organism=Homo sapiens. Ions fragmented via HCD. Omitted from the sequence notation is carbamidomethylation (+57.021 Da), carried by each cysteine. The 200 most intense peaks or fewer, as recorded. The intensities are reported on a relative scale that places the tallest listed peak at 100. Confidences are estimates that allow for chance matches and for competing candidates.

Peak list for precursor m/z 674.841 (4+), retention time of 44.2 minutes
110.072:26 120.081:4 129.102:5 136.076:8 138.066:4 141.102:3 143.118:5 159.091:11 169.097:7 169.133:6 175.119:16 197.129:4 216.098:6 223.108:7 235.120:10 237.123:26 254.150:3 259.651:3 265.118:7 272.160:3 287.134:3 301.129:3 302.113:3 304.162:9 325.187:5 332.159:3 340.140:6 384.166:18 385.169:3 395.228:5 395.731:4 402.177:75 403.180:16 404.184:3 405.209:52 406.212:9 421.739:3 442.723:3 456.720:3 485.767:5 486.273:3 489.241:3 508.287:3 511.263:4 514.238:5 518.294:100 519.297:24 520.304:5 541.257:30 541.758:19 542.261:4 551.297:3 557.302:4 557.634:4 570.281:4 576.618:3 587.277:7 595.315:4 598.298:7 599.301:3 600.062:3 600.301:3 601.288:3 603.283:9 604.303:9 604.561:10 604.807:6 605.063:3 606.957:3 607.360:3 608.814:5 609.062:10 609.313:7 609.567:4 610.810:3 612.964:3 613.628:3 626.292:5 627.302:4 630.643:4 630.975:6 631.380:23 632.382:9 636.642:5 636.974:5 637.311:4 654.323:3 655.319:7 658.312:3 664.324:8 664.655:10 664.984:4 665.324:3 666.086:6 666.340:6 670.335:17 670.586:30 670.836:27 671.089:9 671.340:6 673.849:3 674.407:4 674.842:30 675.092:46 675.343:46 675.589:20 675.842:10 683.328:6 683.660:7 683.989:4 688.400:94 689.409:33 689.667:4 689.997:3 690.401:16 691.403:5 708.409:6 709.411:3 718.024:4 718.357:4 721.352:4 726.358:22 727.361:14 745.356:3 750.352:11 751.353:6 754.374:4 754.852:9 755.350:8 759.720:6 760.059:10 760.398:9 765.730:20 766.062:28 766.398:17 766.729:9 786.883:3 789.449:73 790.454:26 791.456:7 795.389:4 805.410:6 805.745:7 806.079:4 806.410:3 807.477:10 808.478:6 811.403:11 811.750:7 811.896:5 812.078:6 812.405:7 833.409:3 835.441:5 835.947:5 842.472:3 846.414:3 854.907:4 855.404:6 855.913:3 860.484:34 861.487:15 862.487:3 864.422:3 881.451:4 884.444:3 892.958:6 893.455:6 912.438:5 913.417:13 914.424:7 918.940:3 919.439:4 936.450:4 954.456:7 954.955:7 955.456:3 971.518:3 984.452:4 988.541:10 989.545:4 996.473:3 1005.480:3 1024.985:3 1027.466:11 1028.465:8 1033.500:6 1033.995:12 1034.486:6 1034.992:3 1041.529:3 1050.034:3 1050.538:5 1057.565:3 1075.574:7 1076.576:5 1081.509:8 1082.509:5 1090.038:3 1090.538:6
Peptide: TYHPVGAWDSKEHLSQATGILTER (high)
Formula: C119H182N34O38; Precursor neutral mass: 2695.335 Da
Peak identities: 175.119 = y1 +R, 304.162 = y2 +E, 405.209 = y3 +T, 518.294 = y4 +L, 259.651 = y4²⁺, 631.380 = y5 +I, 688.400 = y6 +G, 789.449 = y7 +T, 395.228 = y7²⁺, 860.484 = y8 +A, 988.541 = y9 +Q, 1075.574 = y10 +S, 835.441 = y15²⁺, 557.302 = y15³⁺, 892.958 = y16²⁺ +D, 1050.034 = y19²⁺ +GAW, 765.730 = y21³⁺ +PV, 608.814 = y22⁴⁺ +H, 265.118 = b2 +TY, 402.177 = b3 +H, 598.298 = b5 +PV, 655.319 = b6 +G, 726.358 = b7 +A, 912.438 = b8 +W, 456.720 = b8²⁺, 1027.466 = b9 +D, 514.238 = b9²⁺, 754.852 = b13²⁺, 541.257 = b14³⁺ +L, 854.907 = b15²⁺ +S, 570.281 = b15³⁺, 918.940 = b16²⁺ +Q, 612.964 = b16³⁺, 954.456 = b17²⁺ +A, 636.642 = b17³⁺, 1033.500 = b19²⁺ +TG, 1090.038 = b20²⁺ +I, 287.134 = y2-NH3, 842.472 = y8-H2O, 421.739 = y8-H2O²⁺, 971.518 = y9-NH3, 485.767 = y9-H2O²⁺, 1057.565 = y10-H2O, 884.444 = y16-NH3²⁺, 1041.529 = y19-NH3²⁺, 384.166 = b3-H2O, 996.473 = b18-NH3²⁺, 1024.985 = b19-NH3²⁺, 1081.509 = b20-NH3²⁺, 237.123 = a2, 670.586 = parent-NH3⁴⁺, 674.842 = parent⁴⁺, 169.133 = PV-CO internal, 197.129 = PV internal, 216.098 = SQ internal, 235.120 = HP internal, 254.150 = PVG internal, 272.160 = TGI internal, 301.129 = YH internal, 302.113 = WD internal, 325.187 = PVGA internal, 508.287 = KEHL internal, 511.263 = PVGAW internal, 626.292 = PVGAWD internal, 110.072 = imm H, 136.076 = imm Y, 159.091 = imm W, 385.169 = b3-H2O M+1, 395.731 = y7²⁺ M+1, 403.180 = b3 M+1, 404.184 = b3 M+2, 406.212 = y3 M+1, 486.273 = y9-H2O²⁺ M+1, 519.297 = y4 M+1, 520.304 = y4 M+2, 557.634 = y15³⁺ M+1, 599.301 = b5 M+1, 609.062 = y22⁴⁺ M+1, 609.313 = y22⁴⁺ M+2, 609.567 = y22⁴⁺ M+3, 627.302 = PVGAWD internal M+1, 632.382 = y5 M+1, 636.974 = b17³⁺ M+1, 637.311 = b17³⁺ M+2, 670.836 = parent-NH3⁴⁺ M+1, 671.089 = parent-NH3⁴⁺ M+2, 671.340 = parent-NH3⁴⁺ M+3, 675.092 = parent⁴⁺ M+1, 675.343 = parent⁴⁺ M+2, 675.589 = parent⁴⁺ M+3, 689.409 = y6 M+1, 727.361 = b7 M+1, 755.350 = b13²⁺ M+1, 766.062 = y21³⁺ M+1, 766.398 = y21³⁺ M+2, 766.729 = y21³⁺ M+3, 790.454 = y7 M+1, 791.456 = y7 M+2, 835.947 = y15²⁺ M+1, 855.404 = b15²⁺ M+1, 855.913 = b15²⁺ M+2, 861.487 = y8 M+1, 862.487 = y8 M+2, 893.455 = y16²⁺ M+1, 919.439 = b16²⁺ M+1, 954.955 = b17²⁺ M+1, 955.456 = b17²⁺ M+2, 989.545 = y9 M+1, 1028.465 = b9 M+1, 1033.995 = b19²⁺ M+1, 1050.538 = y19²⁺ M+1, 1076.576 = y10 M+1, 1090.538 = b20²⁺ M+1